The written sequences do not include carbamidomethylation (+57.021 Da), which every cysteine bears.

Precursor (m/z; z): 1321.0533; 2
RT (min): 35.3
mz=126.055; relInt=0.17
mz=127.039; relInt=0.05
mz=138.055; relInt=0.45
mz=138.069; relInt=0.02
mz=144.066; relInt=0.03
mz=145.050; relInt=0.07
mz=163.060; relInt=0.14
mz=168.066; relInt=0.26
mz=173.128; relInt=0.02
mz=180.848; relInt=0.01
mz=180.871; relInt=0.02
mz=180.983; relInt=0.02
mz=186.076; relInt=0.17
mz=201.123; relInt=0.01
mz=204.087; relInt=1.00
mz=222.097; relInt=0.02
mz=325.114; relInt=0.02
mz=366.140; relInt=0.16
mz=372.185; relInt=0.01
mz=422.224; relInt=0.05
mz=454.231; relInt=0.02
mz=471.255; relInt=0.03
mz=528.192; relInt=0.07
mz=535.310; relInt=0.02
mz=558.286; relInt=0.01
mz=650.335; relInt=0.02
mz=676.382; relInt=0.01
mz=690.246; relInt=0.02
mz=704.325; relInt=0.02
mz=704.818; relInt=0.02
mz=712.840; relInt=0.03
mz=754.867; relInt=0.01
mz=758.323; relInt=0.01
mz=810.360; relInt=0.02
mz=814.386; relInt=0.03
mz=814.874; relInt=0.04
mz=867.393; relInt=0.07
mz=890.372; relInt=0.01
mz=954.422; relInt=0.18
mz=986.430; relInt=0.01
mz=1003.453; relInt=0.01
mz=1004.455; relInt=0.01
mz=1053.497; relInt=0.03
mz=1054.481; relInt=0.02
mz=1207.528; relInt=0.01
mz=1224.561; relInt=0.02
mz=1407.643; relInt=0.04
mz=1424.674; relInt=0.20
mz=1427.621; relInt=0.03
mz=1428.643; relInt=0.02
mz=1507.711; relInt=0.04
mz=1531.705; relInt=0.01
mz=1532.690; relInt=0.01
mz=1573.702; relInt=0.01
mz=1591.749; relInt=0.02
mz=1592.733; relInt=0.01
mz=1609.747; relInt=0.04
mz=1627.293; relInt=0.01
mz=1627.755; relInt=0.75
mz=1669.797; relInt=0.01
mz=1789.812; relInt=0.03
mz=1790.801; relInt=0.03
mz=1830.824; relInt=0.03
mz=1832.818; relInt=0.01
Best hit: SLGN[+1216.4229]VSGCDISSTK (confidence 90%)
Molecular formula: C102H173N19O59S; Precursor error: +3.0 ppm; Neutral mass: 2640.092 Da; Order taken from the database: S1-L2, G3-N4, S11-K14
Fragment assignments: y4 = 422.224 | y5 = 535.310 | y6 = 650.335 | y7 = 810.360 | y8 = 867.393 | y9 = 954.422 | y10 = 1053.497 | y12 = 1224.561 | b2 = 201.123 | b4 = 372.185 | b5 = 471.255 | b6 = 558.286 | b9 = 890.372 | b10 = 1003.453 | y12-NH3 = 1207.528 | b5-NH3 = 454.231 | b8-NH3 = 758.323 | b10-NH3 = 986.430 | a2 = 173.128 | oxonium HexNAc fragment = 138.055 | oxonium HexNAc fragment = 144.066 | oxonium HexNAc-2H2O = 168.066 | oxonium HexNAc-H2O = 186.076 | oxonium HexNAc = 204.087 | oxonium HexHexNAc = 366.140 | oxonium Hex2HexNAc = 528.192 | Y0^2+ = 712.840 | Y1^2+ = 814.386 | Y0 = 1424.674 | Y1 = 1627.755 | Y2 = 1830.824 | b10 iso1 = 1004.455

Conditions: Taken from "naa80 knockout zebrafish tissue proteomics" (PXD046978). The sample was sourced from Danio rerio. Recorded for this sample: material: gut; genotype: wild type. Peptides were produced with trypsin as the protease. Acquired on Orbitrap Exploris 480 with HCD.